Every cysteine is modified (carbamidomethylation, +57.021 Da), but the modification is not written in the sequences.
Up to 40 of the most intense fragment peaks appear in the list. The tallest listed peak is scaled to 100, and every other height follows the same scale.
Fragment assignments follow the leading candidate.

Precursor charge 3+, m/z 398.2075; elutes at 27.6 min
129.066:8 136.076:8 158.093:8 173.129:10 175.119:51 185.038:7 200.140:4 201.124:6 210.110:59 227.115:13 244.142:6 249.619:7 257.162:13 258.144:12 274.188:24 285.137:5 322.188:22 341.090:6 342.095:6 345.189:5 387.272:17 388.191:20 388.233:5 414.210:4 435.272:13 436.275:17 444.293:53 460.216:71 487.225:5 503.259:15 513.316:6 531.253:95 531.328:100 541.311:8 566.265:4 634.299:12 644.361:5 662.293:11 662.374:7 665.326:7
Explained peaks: nothing assigned
Likeliest peptide: unknown

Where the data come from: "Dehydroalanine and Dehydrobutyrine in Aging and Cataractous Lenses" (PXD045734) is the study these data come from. Organism: Homo sapiens. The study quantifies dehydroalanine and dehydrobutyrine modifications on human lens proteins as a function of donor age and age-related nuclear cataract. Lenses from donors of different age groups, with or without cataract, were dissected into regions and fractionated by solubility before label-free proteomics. Conditions of this sample: material: lens fiber cells; extract: urea-soluble fraction. Digest: trypsin. Instrument used: Q Exactive. Fragmentation used: HCD.